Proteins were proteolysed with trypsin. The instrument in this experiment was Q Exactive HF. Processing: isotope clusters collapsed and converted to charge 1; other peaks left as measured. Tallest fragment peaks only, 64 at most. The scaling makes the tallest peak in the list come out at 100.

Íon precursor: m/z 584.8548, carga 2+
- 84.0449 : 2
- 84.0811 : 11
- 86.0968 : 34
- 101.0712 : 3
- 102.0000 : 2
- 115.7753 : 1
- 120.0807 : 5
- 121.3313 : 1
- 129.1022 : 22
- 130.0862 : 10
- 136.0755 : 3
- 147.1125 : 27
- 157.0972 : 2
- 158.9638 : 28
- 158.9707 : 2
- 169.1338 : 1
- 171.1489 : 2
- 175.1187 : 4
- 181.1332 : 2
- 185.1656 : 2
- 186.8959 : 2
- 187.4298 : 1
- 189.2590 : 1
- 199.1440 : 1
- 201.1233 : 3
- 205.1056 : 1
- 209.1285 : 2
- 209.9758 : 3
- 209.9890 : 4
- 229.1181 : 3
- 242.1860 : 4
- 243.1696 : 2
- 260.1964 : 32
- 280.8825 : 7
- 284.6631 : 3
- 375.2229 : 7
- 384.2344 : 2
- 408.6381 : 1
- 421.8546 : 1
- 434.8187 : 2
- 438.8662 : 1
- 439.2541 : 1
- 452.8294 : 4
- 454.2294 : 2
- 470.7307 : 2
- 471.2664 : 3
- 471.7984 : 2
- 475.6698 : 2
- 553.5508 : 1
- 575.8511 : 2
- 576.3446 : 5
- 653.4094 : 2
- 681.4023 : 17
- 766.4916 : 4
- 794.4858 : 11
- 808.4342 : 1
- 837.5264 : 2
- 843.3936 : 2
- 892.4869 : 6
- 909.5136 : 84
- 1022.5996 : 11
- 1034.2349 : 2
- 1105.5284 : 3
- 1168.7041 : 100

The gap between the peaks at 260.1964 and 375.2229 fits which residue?
It works out to 115.0265, which fits aspartate (D) (residue mass 115.0269).

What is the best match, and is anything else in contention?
{"RVQSPLLDLK": "very strong, 99%"}

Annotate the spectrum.
84.0449  immonium Q-NH3
84.0811  immonium K-NH3
86.0968  immonium L/I
101.0712  immonium Q
129.1022  y1-H2O
130.0862  y1-NH3
147.1125  y1
201.1233  int LD-CO
229.1181  int LD
242.1860  y2-H2O
243.1696  y2-NH3
260.1964  y2
284.6631  b5^2
375.2229  y3
384.2344  b3
439.2541  int PLLD
471.2664  b4
575.8511  parent-H2O^2
576.3446  parent-NH3^2
653.4094  a6
681.4023  b6
766.4916  a7
794.4858  b7
892.4869  b8-NH3
909.5136  b8
1022.5996  b9
1168.7041  parent